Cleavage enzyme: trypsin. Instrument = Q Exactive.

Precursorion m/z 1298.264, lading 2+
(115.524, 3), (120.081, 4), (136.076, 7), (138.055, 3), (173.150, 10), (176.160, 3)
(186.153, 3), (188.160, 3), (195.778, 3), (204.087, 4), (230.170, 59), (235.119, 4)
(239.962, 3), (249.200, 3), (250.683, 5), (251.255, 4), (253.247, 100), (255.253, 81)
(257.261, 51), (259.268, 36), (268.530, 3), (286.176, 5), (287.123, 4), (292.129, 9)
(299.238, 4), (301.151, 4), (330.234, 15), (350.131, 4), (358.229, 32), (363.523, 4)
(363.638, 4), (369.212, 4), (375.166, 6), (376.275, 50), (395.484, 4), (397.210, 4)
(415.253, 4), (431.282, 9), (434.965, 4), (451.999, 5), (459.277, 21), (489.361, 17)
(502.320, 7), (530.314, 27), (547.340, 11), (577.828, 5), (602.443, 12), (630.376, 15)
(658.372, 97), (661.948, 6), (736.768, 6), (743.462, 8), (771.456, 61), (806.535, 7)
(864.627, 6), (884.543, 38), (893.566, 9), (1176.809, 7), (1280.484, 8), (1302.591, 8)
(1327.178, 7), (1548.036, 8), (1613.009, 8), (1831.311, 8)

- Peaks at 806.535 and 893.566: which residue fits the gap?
  The separation is 87.031, consistent with serine (S) at residue mass 87.032.

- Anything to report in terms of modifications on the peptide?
  Yes. To be listed: a TMT 6/10/11-plex tag on the N-terminus and a TMT 6/10/11-plex tag on K19.

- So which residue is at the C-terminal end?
  K, that is, lysine.

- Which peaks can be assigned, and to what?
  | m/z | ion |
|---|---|
| 376.275 | y1 +K(+229.16) |
| 489.361 | y2 +L |
| 602.443 | y3 +L |
| 806.535 | y5 +GF |
| 893.566 | y6 +S |
| 358.229 | b1 +(+229.16)-Q |
| 459.277 | b2 +T |
| 530.314 | b3 +A |
| 658.372 | b4 +Q |
| 771.456 | b5 +L |
| 884.543 | b6 +I |
| 330.234 | a1 |
| 431.282 | a2 |
| 502.320 | a3 |
| 630.376 | a4 |
| 743.462 | a5 |
| 286.176 | internal TAL |
| 292.129 | internal YQ |
| 301.151 | internal TAQ |
| 120.081 | imm. F |
| 136.076 | imm. Y |
| 230.170 | tag ion |

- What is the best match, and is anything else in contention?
  (+229.16)-QTAQLIYQTALLESGFLLK(+229.16) (99%)

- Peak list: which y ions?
  y1, y2, y3, y5 and y6.

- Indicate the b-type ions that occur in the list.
  b1, b2, b3, b4, b5 and b6.

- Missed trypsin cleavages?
  None were missed.